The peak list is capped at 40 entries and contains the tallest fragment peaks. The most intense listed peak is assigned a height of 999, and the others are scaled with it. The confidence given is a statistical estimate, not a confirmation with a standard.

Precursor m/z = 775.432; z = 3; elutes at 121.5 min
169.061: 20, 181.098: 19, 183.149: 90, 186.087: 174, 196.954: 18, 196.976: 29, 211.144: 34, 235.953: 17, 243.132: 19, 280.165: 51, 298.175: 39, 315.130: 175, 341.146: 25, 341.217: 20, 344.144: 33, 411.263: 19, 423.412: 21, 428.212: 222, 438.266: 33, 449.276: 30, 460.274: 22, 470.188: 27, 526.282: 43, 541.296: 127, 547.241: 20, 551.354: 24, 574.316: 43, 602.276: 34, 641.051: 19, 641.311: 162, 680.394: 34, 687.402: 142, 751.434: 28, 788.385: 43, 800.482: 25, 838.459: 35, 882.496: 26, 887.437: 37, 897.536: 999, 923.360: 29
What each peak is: 460.274 y4; 574.316 y5 +N; 687.402 y6 +L; 800.482 y7 +I; 897.536 y8 +P; 449.276 y8(2+); 186.087 b2 +NA; 315.130 b3 +E; 428.212 b4 +I; 541.296 b5 +I; 838.459 b8 +PTV; 169.061 b2-NH3; 183.149 IP-CO internal; 211.144 IP internal; 243.132 EI internal; 280.165 PTV-H2O internal; 298.175 PTV internal; 341.217 ILN internal; 344.144 IDD internal; 438.266 PILN internal; 526.282 PTVID internal; 551.354 PILNL internal; 641.311 PTVIDD internal; 680.394 PILNLE internal
Possible peptides:
1. NAEIIPTVIDDFVPILNLEAK, 99%
PTMs: none
Chemical formula: C107H174N24O33
Calculated mass: 2323.2675 Da
Explained intensity: 86%
Species: Sordaria macrospora
Observed mass: 2323.274 Da
Order not shown by the fragments: N1-A2, P6-V8, I9-V13, L18-K21

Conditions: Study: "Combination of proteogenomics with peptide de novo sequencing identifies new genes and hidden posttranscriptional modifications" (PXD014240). The specimen is from Sordaria macrospora. The sample: strain: R19027 (wild type); genotype: wild type; genome: PRJNA391581; material: mycelium; time: 7 days; medium: BMM liquid medium; method: trypsin digestion, pH 8. Proteolysis was carried out with trypsin.